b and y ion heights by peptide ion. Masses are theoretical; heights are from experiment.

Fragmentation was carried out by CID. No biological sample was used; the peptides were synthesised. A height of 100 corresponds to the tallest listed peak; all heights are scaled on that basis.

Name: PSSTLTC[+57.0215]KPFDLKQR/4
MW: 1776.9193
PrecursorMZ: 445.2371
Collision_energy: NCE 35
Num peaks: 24
175.119 2 y1
185.092 3 b2
216.140 3 y3^2+
272.682 100 y4^2+
303.178 18 y2
373.172 2 b4
397.882 1 y9^3+
431.272 10 y3
438.218 3 b8^2+
452.256 4 y7^2+
469.259 2 y11^3+
486.256 4 b5
502.941 3 y12^3+
516.303 3 y8^2+
531.952 14 y13^3+
544.357 2 y4
560.963 23 y14^3+
587.304 2 b6
596.319 5 y9^2+
617.792 60 b11^2+
646.843 7 y10^2+
703.385 3 y11^2+
747.334 2 b7
753.909 1 y12^2+

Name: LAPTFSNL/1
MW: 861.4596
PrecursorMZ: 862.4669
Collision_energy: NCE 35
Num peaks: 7
480.245 3 y4
530.297 6 b5
581.293 2 y5
617.329 4 b6
678.346 100 y6
731.372 7 b7
749.383 2 y7

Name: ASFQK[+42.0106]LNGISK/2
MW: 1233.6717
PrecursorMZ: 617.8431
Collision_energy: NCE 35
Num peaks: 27
234.145 33 y2
259.650 1 y5^2+
302.658 2 b5^2+
306.145 2 b3
316.192 1 y6^2+
347.229 8 y3
401.245 3 y7^2+
404.250 27 y4
416.222 5 b7^2+
434.203 11 b4
444.732 2 b8^2+
465.274 16 y8^2+
501.274 5 b9^2+
518.293 54 y5
538.809 100 y9^2+
544.790 7 b10^2+
582.325 15 y10^2+
604.309 28 b5
631.377 58 y6
717.393 26 b6
801.483 48 y7
831.436 15 b7
888.457 7 b8
929.541 22 y8
1001.541 42 b9
1076.610 5 y9
1088.573 12 b10

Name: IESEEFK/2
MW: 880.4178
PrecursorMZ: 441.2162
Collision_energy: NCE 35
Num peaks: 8
243.134 42 b2
294.181 10 y2
330.166 2 b3
423.224 4 y3
552.266 2 y4
588.251 3 b5
639.298 100 y5
768.341 17 y6

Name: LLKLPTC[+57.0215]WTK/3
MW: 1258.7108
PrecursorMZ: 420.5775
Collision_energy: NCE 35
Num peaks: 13
227.175 10 b2
297.639 1 y4^2+
333.731 2 b6^2+
355.270 1 b3
396.689 2 y6^2+
434.240 2 y3
453.231 2 y7^2+
517.279 100 y8^2+
565.407 11 b5
573.821 41 y9^2+
594.270 4 y4
792.371 4 y6
905.455 3 y7

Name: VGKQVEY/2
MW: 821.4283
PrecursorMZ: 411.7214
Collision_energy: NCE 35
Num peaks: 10
157.097 3 b2
182.081 64 y1
285.192 2 b3
311.124 7 y2
321.184 17 b6^2+
512.319 26 b5
538.251 2 y4
641.362 100 b6
666.346 10 y5
723.367 27 y6

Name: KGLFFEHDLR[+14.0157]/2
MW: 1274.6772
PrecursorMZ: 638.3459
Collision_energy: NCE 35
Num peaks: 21
189.135 3 y1
299.208 5 b3
302.219 81 y2
415.711 2 y6^2+
417.246 2 y3
446.276 4 b4
489.246 4 y7^2+
544.282 1 b9^2+
545.788 4 y8^2+
554.305 7 y4
574.298 17 y9^2+
593.345 3 b5
683.347 6 y5
722.387 4 b6
830.416 10 y6
859.446 2 b7
974.473 100 b8
977.484 6 y7
1087.557 4 b9
1090.568 1 y8
1147.589 4 y9

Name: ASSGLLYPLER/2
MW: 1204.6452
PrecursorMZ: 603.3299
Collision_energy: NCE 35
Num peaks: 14
303.130 1 b4
416.214 14 b5
417.246 2 y3
514.298 59 y4
524.295 8 y9^2+
529.298 38 b6
567.811 1 y10^2+
677.362 100 y5
692.361 23 b7
790.446 53 y6
903.530 4 y7
960.551 4 y8
1031.541 2 b10
1047.583 2 y9

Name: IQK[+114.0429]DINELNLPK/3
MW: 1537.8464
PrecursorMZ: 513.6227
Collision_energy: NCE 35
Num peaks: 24
242.150 13 b2
244.166 18 y2
292.692 1 y5^2+
356.703 5 b5^2+
357.250 10 y3
413.725 8 b6^2+
414.235 19 y7^2+
470.777 7 y8^2+
471.293 36 y4
478.246 19 b7^2+
484.288 4 b3
528.290 1 y9^2+
534.788 4 b8^2+
584.377 45 y5
591.809 4 b9^2+
599.315 8 b4
648.351 9 b10^2+
649.359 100 y10^2+
696.878 5 b11^2+
712.399 12 b5
713.419 50 y6
826.442 3 b6
827.462 14 y7
955.484 2 b7